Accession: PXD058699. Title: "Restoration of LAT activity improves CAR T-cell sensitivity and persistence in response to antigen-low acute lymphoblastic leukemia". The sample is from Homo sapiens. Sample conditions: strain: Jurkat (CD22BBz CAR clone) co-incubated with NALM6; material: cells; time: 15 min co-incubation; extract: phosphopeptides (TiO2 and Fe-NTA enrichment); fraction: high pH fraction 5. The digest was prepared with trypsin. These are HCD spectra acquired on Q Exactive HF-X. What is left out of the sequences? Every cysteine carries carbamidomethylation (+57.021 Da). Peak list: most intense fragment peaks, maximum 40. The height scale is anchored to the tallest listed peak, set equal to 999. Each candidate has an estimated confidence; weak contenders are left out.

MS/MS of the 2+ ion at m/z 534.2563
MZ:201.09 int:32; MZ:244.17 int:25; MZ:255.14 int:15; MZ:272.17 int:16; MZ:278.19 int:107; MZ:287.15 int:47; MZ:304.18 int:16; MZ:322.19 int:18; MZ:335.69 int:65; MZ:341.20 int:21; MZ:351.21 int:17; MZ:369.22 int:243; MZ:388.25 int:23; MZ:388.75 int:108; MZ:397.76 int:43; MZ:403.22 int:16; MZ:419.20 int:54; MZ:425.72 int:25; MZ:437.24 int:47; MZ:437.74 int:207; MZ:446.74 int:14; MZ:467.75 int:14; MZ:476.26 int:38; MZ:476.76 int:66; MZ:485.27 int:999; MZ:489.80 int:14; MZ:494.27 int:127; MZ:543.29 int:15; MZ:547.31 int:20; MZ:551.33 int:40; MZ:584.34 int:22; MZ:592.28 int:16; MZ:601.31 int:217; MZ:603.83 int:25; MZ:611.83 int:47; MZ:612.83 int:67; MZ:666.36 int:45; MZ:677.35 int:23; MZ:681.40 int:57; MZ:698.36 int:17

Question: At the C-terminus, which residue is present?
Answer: It is arginine (R).

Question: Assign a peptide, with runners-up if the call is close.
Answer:
1) FRDLS(+79.97)PPR - firm, 98%

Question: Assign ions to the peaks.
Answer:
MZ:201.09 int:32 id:?; MZ:244.17 int:25 id:?; MZ:255.14 int:15 id:y_2-NH3; MZ:272.17 int:16 id:y_2; MZ:278.19 int:107 id:?; MZ:287.15 int:47 id:b_2-NH3; MZ:304.18 int:16 id:b_2; MZ:322.19 int:18 id:?; MZ:335.69 int:65 id:?; MZ:341.20 int:21 id:?; MZ:351.21 int:17 id:y_3-H2O; MZ:369.22 int:243 id:y_3; MZ:388.25 int:23 id:?; MZ:388.75 int:108 id:?; MZ:397.76 int:43 id:?; MZ:403.22 int:16 id:?; MZ:419.20 int:54 id:b_3; MZ:425.72 int:25 id:?; MZ:437.24 int:47 id:?; MZ:437.74 int:207 id:?; MZ:446.74 int:14 id:?; MZ:467.75 int:14 id:?; MZ:476.26 int:38 id:?; MZ:476.76 int:66 id:?; MZ:485.27 int:999 id:precursor-H3PO4++; MZ:489.80 int:14 id:?; MZ:494.27 int:127 id:?; MZ:543.29 int:15 id:?; MZ:547.31 int:20 id:?; MZ:551.33 int:40 id:y_5-H3PO4; MZ:584.34 int:22 id:?; MZ:592.28 int:16 id:?; MZ:601.31 int:217 id:b_5-H3PO4; MZ:603.83 int:25 id:?; MZ:611.83 int:47 id:?; MZ:612.83 int:67 id:?; MZ:666.36 int:45 id:y_6-H3PO4; MZ:677.35 int:23 id:?; MZ:681.40 int:57 id:?; MZ:698.36 int:17 id:b_6-H3PO4

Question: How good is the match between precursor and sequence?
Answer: Error +1.8 ppm vs. calculated m/z 534.2553.

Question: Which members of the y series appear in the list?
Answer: y2 and y3.

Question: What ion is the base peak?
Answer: The peak at m/z 485.27 is the ion precursor-H3PO4++, which here means the whole peptide after loss of phosphoric acid.

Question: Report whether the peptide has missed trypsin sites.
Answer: No cut occurred after R2, so the count is 1.